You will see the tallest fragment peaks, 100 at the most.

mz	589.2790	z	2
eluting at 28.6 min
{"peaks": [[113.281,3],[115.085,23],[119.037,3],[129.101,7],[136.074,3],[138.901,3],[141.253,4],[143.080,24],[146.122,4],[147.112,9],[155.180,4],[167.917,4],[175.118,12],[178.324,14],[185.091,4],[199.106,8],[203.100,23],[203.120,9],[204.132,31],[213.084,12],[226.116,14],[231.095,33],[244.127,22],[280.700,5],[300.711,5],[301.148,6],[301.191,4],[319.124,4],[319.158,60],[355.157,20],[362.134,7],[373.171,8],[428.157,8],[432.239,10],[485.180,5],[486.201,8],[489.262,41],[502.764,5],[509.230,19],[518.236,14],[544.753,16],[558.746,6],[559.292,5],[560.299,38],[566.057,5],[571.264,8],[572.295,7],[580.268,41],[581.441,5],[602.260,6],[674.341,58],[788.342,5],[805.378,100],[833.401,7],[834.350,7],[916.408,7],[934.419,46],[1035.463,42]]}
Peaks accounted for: a2 (115.085); y1-H2O (129.101); b2 (143.080); y1 (147.112); internal TE-CO (203.100); y2 (204.132); internal TE-H2O (213.084); b3-H2O (226.116); internal TE (231.095); b3 (244.127); y3-H2O (301.148); y3 (319.158); b4-H2O (355.157); internal TEM (362.134); b4 (373.171); y4 (432.239); b5-H2O (486.201); y5 (489.262); y10-H2O(2+) (509.230); y10(2+) (518.236); y11-H2O(2+) (544.753); y6 (560.299); precursor-H2O(2+) (580.268); y7 (674.341); y8 (805.378); y9-H2O (916.408); y9 (934.419); y10 (1035.463)
Rank 1: AATEMNAGLDGK
Confidence: 99%
Elemental formula: C47H80N14O19S
Error: -0.9 ppm
Matched intensity: 81%
Cleavages seen: 10 of 11
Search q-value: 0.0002
Precursor neutral mass: 1176.543 Da

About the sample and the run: Organisms in this study: Yarrowia lipolytica and Rhodotorula toruloides. Proteins were subjected to digestion with trypsin. Precursor fragmentation: HCD.